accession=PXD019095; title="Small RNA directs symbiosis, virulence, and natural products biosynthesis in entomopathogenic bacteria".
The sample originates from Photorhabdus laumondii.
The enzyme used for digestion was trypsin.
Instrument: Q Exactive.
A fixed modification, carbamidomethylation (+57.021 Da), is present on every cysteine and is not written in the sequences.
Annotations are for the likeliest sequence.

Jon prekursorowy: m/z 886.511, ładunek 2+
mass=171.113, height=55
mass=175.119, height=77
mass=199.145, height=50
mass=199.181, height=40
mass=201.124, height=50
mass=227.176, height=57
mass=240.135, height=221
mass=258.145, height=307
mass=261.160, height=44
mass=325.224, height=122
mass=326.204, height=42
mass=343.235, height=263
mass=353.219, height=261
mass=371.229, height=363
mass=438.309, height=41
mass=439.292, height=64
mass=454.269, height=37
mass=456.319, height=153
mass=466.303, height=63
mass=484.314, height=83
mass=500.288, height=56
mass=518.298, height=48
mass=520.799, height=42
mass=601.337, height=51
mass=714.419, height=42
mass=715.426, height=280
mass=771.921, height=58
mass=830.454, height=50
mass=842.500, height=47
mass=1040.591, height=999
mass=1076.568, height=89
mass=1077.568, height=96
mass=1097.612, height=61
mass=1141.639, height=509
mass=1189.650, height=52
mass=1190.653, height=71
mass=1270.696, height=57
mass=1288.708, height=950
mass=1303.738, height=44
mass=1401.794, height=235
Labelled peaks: b2+ (171.113); y1+ (175.119); internal-LI-CO (199.181); internal-SL (201.124); internal-LI (227.176); b3-H2O+ (240.135); b3+ (258.145); internal-IF (261.160); a4+ (343.235); b4-H2O+ (353.219); b4+ (371.229); a5+ (456.319); b5-H2O+ (466.303); b5+ (484.314); y8++ (520.799); b7-H2O+ (714.419); y5+ (715.426); y6+ (830.454); y8+ (1040.591); y9+ (1141.639); y10-H2O+ (1270.696); y10+ (1288.708); y11+ (1401.794)
Candidates:
1. LGSLIFTPLDWQLLR: 99%
Theoretical neutral mass: 1771.0032 Da
Intensity explained: 83%
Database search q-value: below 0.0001
Organism: Photorhabdus laumondii
Measured neutral mass: 1771.007 Da
Stretches of unproven order: L1-G2, P8-L9, W11-L14